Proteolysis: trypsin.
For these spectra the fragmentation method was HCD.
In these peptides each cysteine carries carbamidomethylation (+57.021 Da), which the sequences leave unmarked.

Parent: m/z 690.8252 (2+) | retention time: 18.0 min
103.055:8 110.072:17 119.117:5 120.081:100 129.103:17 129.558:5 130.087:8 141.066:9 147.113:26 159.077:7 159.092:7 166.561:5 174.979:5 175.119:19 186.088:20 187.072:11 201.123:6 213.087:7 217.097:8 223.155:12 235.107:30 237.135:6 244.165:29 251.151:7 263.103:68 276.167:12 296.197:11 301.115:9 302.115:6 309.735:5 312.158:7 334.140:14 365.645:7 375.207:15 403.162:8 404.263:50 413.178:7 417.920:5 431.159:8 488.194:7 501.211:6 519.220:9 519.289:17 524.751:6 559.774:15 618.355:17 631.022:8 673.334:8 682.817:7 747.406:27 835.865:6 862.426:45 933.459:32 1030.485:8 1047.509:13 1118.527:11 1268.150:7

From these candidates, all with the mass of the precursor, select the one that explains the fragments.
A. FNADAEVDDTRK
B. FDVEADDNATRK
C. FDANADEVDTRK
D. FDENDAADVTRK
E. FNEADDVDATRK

FDANADEVDTRK (C). Matching b and y ions: 7 for A, 5 for B, 13 for C, 6 for D and 2 for E.

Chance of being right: 0.99
Ions assigned:
ion	m/z
y1	147.113
y3	404.263
y4	519.289
y5	618.355
y6	747.406
y7	862.426
y8	933.459
y9	1047.509
y10	1118.527
y10++	559.774
b2	263.103
b3	334.140
b5	519.220
y1-H2O	129.103
y1-NH3	130.087
y9-NH3	1030.485
b4-NH3	431.159
b5-H2O	501.211
a2	235.107
internal DA-CO	159.077
internal AN	186.088
internal DA	187.072
internal DAN	301.115
F immonium	120.081